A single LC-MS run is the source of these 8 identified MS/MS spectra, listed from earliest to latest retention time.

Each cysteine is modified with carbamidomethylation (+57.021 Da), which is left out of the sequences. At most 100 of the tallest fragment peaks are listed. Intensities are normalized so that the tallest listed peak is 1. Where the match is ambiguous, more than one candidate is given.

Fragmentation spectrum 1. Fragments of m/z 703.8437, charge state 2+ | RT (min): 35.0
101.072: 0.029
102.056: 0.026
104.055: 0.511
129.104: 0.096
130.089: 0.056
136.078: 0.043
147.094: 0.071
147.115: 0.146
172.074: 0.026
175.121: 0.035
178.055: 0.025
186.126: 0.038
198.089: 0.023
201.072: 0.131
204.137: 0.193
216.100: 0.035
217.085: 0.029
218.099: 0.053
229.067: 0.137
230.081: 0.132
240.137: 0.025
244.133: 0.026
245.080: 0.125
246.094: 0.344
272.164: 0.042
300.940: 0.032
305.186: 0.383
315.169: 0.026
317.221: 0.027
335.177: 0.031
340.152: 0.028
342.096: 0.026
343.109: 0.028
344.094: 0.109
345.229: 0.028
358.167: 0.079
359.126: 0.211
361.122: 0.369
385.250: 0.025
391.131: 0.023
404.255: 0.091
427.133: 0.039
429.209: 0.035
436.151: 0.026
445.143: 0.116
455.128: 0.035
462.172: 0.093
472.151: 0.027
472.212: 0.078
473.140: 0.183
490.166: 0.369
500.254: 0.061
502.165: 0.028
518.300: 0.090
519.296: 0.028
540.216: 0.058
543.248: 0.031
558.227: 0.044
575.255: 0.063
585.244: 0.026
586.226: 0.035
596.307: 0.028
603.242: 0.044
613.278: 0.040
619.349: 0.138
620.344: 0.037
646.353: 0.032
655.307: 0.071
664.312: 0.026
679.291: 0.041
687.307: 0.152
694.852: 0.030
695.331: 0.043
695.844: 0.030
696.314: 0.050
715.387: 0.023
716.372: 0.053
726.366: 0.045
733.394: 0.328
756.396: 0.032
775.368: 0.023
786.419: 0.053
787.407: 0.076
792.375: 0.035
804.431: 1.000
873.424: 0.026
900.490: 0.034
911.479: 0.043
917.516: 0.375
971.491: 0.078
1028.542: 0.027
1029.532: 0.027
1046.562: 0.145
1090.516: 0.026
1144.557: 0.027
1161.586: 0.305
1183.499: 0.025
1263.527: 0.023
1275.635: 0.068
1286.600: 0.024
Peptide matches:
* MNDEIANTNVTGK [0.99]
Formula: C56H95N17O23S
Mass error: +15.7 ppm
Matched intensity: 76%
Backbone bonds with an ion: 12 of 12
Protein match: Phosphate ABC transporter ATP-binding protein PstB (pstB, A0AAW9K3H2)
Residues: 57-69
Annotation: 102.056 (Imm-E), 104.055 (Imm-M), 129.104 (y1-H2O), 130.089 (y1-NH3), 147.115 (y1), 186.126 (y2-H2O), 198.089 (internal-NT-H2O), 204.137 (y2), 216.100 (internal-NT), 217.085 (internal-DE-CO), 218.099 (a2), 229.067 (b2-NH3), 230.081 (internal-ND), 245.080 (internal-DE), 246.094 (b2), 305.186 (y3), 315.169 (internal-TNV), 340.152 (internal-DEI-H2O), 343.109 (b3-H2O), 344.094 (b3-NH3), 358.167 (internal-DEI), 359.126 (internal-NDE), 361.122 (b3), 404.255 (y4), 462.172 (a4), 472.151 (b4-H2O), 472.212 (internal-NDEI), 473.140 (b4-NH3), 490.166 (b4), 518.300 (y5), 585.244 (b5-H2O), 586.226 (b5-NH3), 619.349 (y6), 695.331 (parent-NH3++), 715.387 (y7-H2O), 716.372 (y7-NH3), 733.394 (y7), 786.419 (y8-H2O), 787.407 (y8-NH3), 804.431 (y8), 900.490 (y9-NH3), 917.516 (y9), 1028.542 (y10-H2O), 1029.532 (y10-NH3), 1046.562 (y10), 1144.557 (y11-NH3), 1161.586 (y11), 1275.635 (y12)

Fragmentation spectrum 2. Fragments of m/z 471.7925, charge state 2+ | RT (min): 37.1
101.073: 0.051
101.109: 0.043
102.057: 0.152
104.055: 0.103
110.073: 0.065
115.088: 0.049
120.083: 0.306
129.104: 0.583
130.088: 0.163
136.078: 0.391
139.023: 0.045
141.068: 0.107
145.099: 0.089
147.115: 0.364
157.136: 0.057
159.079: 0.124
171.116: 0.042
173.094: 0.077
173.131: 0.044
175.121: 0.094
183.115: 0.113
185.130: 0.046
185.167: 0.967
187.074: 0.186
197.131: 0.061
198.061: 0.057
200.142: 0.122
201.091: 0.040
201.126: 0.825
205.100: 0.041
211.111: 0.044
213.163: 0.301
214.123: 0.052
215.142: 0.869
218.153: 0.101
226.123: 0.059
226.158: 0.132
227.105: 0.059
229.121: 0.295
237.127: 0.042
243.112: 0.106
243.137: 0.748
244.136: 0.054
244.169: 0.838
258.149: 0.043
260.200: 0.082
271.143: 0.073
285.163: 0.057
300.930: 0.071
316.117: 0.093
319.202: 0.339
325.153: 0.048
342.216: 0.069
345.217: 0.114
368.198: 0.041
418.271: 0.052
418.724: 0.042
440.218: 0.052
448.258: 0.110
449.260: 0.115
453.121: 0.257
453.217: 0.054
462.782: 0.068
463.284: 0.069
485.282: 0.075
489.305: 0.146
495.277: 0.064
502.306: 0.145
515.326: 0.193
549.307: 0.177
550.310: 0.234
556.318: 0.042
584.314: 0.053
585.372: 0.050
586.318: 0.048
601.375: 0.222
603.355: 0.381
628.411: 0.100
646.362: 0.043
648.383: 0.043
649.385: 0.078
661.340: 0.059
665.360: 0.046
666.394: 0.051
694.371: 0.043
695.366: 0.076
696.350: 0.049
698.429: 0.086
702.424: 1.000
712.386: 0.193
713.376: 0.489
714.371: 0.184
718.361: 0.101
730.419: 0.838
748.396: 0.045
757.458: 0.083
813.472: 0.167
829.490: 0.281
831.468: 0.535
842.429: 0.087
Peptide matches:
* IVEVNQLK [0.99]
Formula: C42H75N11O13
Mass error: +16.8 ppm
Matched intensity: 25%
Backbone bonds with an ion: 6 of 7
Protein match: ABC transporter ATP-binding protein (RAK27_15775, A0AAW9K2M1)
Residues: 4-11
Annotation: 101.073 (Imm-Q), 101.109 (Imm-K), 102.057 (Imm-E), 129.104 (y1-H2O), 130.088 (y1-NH3), 147.115 (y1), 185.167 (a2), 213.163 (b2), 260.200 (y2), 462.782 (parent-H2O++), 463.284 (parent-H2O++ isotope), 485.282 (y4-NH3), 502.306 (y4), 601.375 (y5), 730.419 (y6), 829.490 (y7)
Probable second peptide in the scan: ADELGITPK (2+), giving 187.074 (b2), 244.169 (y2), 316.117 (b3), 345.217 (y3), 515.326 (y5), 628.411 (y6), 757.458 (y7)

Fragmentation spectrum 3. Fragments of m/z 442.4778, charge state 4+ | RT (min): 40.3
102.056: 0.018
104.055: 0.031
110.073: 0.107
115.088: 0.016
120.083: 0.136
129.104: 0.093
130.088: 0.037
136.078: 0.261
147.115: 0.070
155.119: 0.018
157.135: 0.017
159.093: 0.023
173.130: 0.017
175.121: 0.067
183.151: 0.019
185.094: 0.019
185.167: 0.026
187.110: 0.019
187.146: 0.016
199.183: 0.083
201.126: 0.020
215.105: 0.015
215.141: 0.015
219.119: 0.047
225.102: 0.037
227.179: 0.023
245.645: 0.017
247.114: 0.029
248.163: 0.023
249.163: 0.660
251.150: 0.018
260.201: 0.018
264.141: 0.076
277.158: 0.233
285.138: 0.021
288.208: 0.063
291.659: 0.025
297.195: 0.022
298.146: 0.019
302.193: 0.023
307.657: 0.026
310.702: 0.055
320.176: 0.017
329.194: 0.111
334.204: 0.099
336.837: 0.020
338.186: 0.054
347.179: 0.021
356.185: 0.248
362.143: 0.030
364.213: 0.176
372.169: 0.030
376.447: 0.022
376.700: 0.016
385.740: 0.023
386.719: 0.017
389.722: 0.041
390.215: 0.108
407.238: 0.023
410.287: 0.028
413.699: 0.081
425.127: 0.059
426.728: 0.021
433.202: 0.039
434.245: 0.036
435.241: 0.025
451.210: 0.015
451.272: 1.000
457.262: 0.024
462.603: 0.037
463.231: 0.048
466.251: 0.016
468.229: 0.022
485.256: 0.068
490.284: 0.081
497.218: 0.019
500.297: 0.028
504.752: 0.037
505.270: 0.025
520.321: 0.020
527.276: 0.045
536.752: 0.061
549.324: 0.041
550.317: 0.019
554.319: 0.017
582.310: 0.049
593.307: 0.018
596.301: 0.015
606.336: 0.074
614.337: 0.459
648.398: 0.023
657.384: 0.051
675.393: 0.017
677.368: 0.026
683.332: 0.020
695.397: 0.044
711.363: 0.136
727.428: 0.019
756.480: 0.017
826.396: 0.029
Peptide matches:
* LSHFPIM[Oxidation]VDPSHGTGR [0.99]
Formula: C77H119N23O23S
Mass error: +14.2 ppm
Matched intensity: 25%
Backbone bonds with an ion: 12 of 15
Annotation: 104.055 (Imm-M), 110.073 (Imm-H), 120.083 (Imm-F), 173.130 (a2), 175.121 (y1), 201.126 (b2), 264.141 (y5++), 291.659 (b5++), 307.657 (y6++), 320.176 (b3-H2O), 338.186 (b3), 347.179 (y7-H2O++), 356.185 (y7++), 362.143 (internal-M[Oxidation]VD), 372.169 (internal-SHF), 390.215 (y4), 413.699 (y8++), 457.262 (a4), 463.231 (y9++), 485.256 (b4), 504.752 (y10-CH4SO++), 527.276 (y5), 536.752 (y10++), 554.319 (a5), 582.310 (b5), 596.301 (y6-H2O), 695.397 (b6), 711.363 (y7), 826.396 (y8)

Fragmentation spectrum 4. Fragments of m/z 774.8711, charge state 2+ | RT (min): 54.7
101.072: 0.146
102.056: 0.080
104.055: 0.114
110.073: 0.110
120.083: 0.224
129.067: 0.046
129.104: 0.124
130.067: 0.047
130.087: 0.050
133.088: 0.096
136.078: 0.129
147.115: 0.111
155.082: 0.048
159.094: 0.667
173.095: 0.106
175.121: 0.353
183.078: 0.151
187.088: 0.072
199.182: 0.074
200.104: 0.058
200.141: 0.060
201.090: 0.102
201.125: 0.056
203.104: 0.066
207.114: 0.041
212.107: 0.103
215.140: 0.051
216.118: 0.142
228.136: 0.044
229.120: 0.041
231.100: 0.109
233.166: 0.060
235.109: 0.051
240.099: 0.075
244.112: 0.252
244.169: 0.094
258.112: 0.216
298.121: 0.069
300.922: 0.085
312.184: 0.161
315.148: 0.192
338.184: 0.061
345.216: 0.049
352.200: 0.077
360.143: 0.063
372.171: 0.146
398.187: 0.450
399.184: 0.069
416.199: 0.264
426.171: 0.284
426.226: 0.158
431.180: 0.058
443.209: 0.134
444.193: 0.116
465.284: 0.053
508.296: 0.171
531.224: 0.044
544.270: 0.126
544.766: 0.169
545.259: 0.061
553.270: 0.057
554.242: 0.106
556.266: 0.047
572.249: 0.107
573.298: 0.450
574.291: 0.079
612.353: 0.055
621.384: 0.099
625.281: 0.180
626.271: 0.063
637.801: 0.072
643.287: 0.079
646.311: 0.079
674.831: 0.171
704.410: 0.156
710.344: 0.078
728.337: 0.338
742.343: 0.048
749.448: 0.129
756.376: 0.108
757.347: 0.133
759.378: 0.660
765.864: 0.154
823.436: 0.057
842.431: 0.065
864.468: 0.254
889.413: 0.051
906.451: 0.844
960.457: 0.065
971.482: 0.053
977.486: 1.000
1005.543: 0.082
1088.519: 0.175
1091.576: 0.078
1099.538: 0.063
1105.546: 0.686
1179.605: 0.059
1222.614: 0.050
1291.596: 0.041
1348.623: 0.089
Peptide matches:
* EAGWQAFWFNHR [0.99]
Formula: C74H93N21O17
Mass error: +14.1 ppm
Matched intensity: 67%
Backbone bonds with an ion: 11 of 11
Protein match: HAD family hydrolase (RAK27_05710, A0AAW9K4G5)
Residues: 196-207
Annotation: 101.072 (Imm-Q), 102.056 (a1), 110.073 (Imm-H), 120.083 (Imm-F), 129.067 (internal-AG), 159.094 (Imm-W), 173.095 (a2), 175.121 (y1), 183.078 (b2-H2O), 200.104 (internal-QA), 201.090 (b2), 216.118 (internal-GW-CO), 240.099 (b3-H2O), 244.112 (internal-GW), 258.112 (b3), 312.184 (y2), 315.148 (internal-WQ), 372.171 (internal-GWQ), 399.184 (internal-FNH), 416.199 (a4), 426.171 (b4-H2O), 426.226 (y3), 443.209 (internal-AGWQ), 444.193 (b4), 544.766 (y8-NH3++), 553.270 (y8++), 554.242 (b5-H2O), 556.266 (y4-NH3), 572.249 (b5), 573.298 (y4), 625.281 (b6-H2O), 626.271 (b6-NH3), 637.801 (y9-NH3++), 643.287 (b6), 646.311 (y9++), 674.831 (y10++), 710.344 (y11++), 742.343 (y5-NH3), 759.378 (y5), 765.864 (parent-H2O++), 889.413 (y6-NH3), 906.451 (y6), 960.457 (y7-NH3), 977.486 (y7), 1088.519 (y8-NH3), 1105.546 (y8), 1291.596 (y9), 1348.623 (y10)

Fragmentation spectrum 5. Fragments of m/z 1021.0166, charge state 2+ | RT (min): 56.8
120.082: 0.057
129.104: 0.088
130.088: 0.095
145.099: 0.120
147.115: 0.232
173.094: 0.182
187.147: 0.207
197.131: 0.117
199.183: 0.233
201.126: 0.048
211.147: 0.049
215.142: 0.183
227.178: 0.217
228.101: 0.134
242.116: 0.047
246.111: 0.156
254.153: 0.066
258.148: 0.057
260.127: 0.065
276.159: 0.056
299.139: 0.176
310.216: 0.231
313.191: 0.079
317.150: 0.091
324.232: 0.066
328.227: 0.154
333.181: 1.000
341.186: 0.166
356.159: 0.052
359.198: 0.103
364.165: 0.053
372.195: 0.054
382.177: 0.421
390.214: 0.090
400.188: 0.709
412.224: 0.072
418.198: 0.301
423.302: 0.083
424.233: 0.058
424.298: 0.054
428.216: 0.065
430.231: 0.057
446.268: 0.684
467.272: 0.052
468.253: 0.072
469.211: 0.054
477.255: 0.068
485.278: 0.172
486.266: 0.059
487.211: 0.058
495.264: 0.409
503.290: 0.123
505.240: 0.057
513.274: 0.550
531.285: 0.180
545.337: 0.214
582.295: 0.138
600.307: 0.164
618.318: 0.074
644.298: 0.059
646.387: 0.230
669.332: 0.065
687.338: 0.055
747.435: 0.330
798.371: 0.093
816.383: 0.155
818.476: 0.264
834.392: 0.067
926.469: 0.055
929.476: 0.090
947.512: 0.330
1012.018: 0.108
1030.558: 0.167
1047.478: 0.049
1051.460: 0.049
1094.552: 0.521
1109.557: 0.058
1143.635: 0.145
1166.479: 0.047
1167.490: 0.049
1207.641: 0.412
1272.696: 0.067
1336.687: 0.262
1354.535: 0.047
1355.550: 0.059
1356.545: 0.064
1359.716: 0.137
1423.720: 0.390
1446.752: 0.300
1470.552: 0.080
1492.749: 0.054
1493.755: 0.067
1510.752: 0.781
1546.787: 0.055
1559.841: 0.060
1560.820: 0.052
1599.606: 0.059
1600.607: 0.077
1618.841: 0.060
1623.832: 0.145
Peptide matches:
* TASGTISSEIM[Oxidation]EATTVIGEK [0.99]
Formula: C84H145N21O35S
Mass error: +12.4 ppm
Matched intensity: 71%
Backbone bonds with an ion: 18 of 19
Protein match: Elongation factor Ts (tsf, A0AAW9JZS4)
Residues: 116-135
Annotation: 129.104 (y1-H2O), 130.088 (y1-NH3), 145.099 (a2), 147.115 (y1), 173.094 (b2), 187.147 (internal-TI-CO), 197.131 (internal-TI-H2O), 201.126 (internal-IS), 215.142 (internal-TI), 228.101 (internal-SGT-H2O), 242.116 (b3-H2O), 246.111 (internal-SGT), 258.148 (y2-H2O), 260.127 (b3), 276.159 (y2), 299.139 (b4-H2O), 317.150 (b4), 333.181 (y3), 359.198 (internal-SGTI), 400.188 (b5-H2O), 418.198 (b5), 446.268 (y4), 503.290 (a6), 513.274 (b6-H2O), 531.285 (b6), 545.337 (y5), 600.307 (b7-H2O), 618.318 (b7), 646.387 (y6), 687.338 (b8-H2O), 747.435 (y7), 816.383 (b9-H2O), 818.476 (y8), 834.392 (b9), 926.469 (y18-NH3++), 929.476 (b10-H2O), 947.512 (y9), 1012.018 (parent-H2O++), 1030.558 (y10-CH4SO), 1094.552 (y10), 1143.635 (y11-CH4SO), 1207.641 (y11), 1336.687 (y12), 1359.716 (y13-CH4SO), 1423.720 (y13), 1446.752 (y14-CH4SO), 1492.749 (y14-H2O), 1493.755 (y14-H2O isotope), 1510.752 (y14), 1559.841 (y15-CH4SO), 1623.832 (y15)

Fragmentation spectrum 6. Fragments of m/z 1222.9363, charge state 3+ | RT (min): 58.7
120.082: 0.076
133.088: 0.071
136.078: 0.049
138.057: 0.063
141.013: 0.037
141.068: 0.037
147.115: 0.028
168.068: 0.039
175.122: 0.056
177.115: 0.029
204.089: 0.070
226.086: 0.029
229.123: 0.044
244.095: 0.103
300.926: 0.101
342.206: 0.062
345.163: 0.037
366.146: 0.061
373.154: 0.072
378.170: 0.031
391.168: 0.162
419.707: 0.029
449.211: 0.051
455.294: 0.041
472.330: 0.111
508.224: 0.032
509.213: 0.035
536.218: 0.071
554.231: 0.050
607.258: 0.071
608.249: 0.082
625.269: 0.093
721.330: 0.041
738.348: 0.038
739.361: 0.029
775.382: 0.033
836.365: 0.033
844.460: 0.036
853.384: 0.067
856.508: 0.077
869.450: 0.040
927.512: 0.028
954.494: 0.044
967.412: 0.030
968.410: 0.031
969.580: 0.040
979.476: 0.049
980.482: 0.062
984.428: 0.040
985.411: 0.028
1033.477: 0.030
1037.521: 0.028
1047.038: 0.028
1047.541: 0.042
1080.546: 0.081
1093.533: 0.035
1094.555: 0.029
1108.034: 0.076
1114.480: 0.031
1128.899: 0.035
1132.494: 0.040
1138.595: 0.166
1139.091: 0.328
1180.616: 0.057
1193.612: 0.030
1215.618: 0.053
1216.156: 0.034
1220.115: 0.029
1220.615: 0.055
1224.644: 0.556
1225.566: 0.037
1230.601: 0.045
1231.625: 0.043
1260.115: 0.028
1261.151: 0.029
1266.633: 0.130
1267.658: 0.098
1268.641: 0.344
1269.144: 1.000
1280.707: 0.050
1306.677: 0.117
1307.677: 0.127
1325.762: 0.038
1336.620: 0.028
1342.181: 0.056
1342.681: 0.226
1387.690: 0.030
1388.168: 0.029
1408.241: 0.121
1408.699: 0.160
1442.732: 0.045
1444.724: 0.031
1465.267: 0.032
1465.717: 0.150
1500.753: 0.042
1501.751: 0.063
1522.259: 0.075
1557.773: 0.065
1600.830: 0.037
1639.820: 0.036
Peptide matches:
* ENFYALDMFPYPSGQGLHVGHPEGYTATDILAR [0.90]
Formula: C167H240N42O50S
Mass error: +16.9 ppm
Matched intensity: 49%
Backbone bonds with an ion: 14 of 32
Annotation: 120.082 (Imm-F), 136.078 (Imm-Y), 175.122 (y1), 226.086 (b2-H2O), 244.095 (b2), 342.206 (internal-DIL), 373.154 (b3-H2O), 391.168 (b3), 455.294 (y4-NH3), 472.330 (y4), 536.218 (b4-H2O), 554.231 (b4), 607.258 (b5-H2O), 608.249 (b5-NH3), 625.269 (b5), 721.330 (b6-NH3), 738.348 (b6), 836.365 (b7-NH3), 853.384 (b7), 967.412 (b8-NH3), 968.410 (b8-NH3 isotope), 984.428 (b8), 1037.521 (y20-H2O++), 1114.480 (b9-NH3), 1138.595 (y22++), 1139.091 (y22++ isotope), 1220.115 (y23++), 1220.615 (y23++ isotope), 1260.115 (y24-NH3++), 1268.641 (y24++), 1269.144 (y24++ isotope), 1306.677 (y12), 1307.677 (y12 isotope), 1342.181 (y25++), 1500.753 (y14), 1501.751 (y14 isotope)

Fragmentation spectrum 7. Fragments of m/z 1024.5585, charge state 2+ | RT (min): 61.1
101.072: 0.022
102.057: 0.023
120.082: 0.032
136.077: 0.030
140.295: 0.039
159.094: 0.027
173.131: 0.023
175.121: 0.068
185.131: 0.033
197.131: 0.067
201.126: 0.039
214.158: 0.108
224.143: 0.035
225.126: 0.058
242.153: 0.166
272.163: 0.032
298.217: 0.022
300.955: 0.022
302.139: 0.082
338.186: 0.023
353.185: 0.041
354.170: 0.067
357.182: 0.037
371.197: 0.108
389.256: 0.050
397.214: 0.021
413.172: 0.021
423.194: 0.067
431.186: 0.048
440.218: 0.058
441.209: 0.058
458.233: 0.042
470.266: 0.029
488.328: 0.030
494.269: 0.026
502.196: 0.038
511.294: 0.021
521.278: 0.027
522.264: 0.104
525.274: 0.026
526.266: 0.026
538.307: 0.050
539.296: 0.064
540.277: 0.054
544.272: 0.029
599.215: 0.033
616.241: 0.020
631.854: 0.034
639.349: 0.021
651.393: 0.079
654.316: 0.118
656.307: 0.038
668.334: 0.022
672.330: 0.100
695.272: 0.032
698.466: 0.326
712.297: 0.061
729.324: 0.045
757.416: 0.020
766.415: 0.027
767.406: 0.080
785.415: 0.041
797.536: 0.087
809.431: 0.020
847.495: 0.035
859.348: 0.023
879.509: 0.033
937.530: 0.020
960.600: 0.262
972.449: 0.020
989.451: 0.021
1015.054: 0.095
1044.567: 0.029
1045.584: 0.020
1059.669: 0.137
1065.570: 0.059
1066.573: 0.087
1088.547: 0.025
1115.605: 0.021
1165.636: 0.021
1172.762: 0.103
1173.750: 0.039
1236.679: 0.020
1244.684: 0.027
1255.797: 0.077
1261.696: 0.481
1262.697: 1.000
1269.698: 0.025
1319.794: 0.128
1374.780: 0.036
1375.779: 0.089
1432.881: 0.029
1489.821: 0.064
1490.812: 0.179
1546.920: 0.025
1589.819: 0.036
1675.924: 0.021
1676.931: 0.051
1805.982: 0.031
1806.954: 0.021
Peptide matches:
* NGSNENIM[Oxidation]LVYVPIVLTR [0.99]
Formula: C90H150N24O28S
Mass error: +12.3 ppm
Matched intensity: 26%
Backbone bonds with an ion: 11 of 17
Protein match: Thiol reductant ABC exporter subunit CydC (cydC, A0AAW9JLA8)
Residues: 67-84
Annotation: 102.057 (Imm-E), 136.077 (Imm-Y), 175.121 (y1), 357.182 (internal-ENI), 389.256 (y3), 488.328 (y4), 502.196 (b5), 599.215 (b6-NH3), 616.241 (b6), 651.393 (y11-H2O++), 698.466 (y6), 712.297 (b7-NH3), 729.324 (b7), 797.536 (y7), 960.600 (y8), 989.451 (b9), 1059.669 (y9), 1172.762 (y10), 1255.797 (y11-CH4SO), 1319.794 (y11), 1432.881 (y12), 1546.920 (y13)
Probable second peptide in the scan: QLESVDIPVGELDISLYR (2+), giving 242.153 (b2), 338.186 (y2), 371.197 (b3), 458.233 (b4), 538.307 (y4), 672.330 (b6), 766.415 (y6), 785.415 (b7), 879.509 (y7), 1065.570 (y9), 1261.696 (y11), 1374.780 (y12), 1675.924 (y15)

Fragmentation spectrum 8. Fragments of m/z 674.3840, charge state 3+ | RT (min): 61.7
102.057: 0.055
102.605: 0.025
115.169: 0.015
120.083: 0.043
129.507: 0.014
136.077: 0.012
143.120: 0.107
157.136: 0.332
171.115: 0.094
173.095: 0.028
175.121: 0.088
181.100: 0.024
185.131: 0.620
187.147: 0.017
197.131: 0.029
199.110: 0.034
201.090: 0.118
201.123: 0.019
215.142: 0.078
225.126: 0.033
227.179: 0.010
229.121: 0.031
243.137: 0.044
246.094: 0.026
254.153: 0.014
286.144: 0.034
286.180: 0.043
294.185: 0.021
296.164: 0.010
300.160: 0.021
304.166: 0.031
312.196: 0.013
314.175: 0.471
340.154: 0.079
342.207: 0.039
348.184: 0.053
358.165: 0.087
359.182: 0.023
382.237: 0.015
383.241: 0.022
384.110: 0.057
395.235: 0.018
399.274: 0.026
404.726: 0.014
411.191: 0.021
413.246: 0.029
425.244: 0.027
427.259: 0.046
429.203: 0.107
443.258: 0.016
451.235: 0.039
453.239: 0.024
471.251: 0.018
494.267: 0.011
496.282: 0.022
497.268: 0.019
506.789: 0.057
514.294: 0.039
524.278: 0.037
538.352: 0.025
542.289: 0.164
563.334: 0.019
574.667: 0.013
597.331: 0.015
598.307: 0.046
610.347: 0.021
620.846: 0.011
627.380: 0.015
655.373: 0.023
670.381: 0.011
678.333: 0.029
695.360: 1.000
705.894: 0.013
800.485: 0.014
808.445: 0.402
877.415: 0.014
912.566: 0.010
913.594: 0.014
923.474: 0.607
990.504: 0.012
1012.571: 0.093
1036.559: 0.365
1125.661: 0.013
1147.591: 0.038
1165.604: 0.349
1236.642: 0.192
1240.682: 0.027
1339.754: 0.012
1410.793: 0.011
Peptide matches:
* GLEPTIAVDLPDYVHLLR [0.90]
Formula: C93H149N23O27
Mass error: +15.2 ppm
Matched intensity: 10%
Backbone bonds with an ion: 10 of 17
Protein match: S41 family peptidase (RAK27_17835, A0AAW9JUJ5)
Residues: 384-401
Annotation: 102.057 (Imm-E), 136.077 (Imm-Y), 143.120 (a2), 171.115 (b2), 175.121 (y1), 300.160 (b3), 506.789 (y8++), 538.352 (y4), 563.334 (y9++), 574.667 (y15+++), 620.846 (y10++), 670.381 (y11++), 705.894 (y12++), 800.485 (y6), 1012.571 (y8), 1125.661 (y9), 1240.682 (y10), 1339.754 (y11), 1410.793 (y12)
Probable second peptide in the scan: IAELDLPFFER (2+), giving 185.131 (b2), 304.166 (y2), 314.175 (b3), 427.259 (b4), 451.235 (y3), 542.289 (b5), 598.307 (y4), 655.373 (b6), 695.360 (y5), 808.445 (y6), 923.474 (y7), 1036.559 (y8), 1165.604 (y9), 1236.642 (y10)

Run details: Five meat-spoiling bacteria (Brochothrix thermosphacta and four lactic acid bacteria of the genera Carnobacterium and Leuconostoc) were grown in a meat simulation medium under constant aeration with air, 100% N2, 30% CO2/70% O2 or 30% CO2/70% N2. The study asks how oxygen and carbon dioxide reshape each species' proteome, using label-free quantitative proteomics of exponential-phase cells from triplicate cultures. Recorded for this sample: material: bacterial cells; medium: meat simulation medium; time: exponential growth phase. Peptides were generated by digestion with trypsin. Spectra were recorded on Q Exactive HF-X using HCD fragmentation.